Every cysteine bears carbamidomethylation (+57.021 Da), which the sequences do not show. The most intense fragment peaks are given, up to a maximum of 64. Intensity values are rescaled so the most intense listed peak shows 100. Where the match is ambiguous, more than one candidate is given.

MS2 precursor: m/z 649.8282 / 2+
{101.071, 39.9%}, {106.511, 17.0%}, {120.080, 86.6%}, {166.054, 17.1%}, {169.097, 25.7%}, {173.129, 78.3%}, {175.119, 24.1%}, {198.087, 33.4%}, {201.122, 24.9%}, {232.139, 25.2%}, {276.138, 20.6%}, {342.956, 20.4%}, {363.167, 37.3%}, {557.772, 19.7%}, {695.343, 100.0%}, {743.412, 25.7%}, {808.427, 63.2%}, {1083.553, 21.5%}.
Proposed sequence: QSFQISNYVGR 90%; else QSFQLSNYVGR 10%
These differ only by I and L, which have the same mass.
Elemental formula: C57H87N17O18; Mass error: +0.3 ppm; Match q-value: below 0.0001; Source protein: Serine/threonine-protein kinase StkP (stkP, Q04J43); Protein positions: 436-446; Stretches of unproven order: Q1-S2, S6-V9
Ion assignments (top candidate):
101.071,a1
120.080,immonium F
173.129,IS-CO internal
175.119,y1
198.087,b2-H2O
201.122,IS internal
232.139,y2
363.167,b3
695.343,y6
808.427,y7
1083.553,y9

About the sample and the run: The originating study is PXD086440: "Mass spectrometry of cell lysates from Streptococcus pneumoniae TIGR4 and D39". The study covers Streptococcus pneumoniae TIGR4 and Streptococcus pneumoniae D39. Digestion protease: trypsin. The instrument used was Q Exactive HF.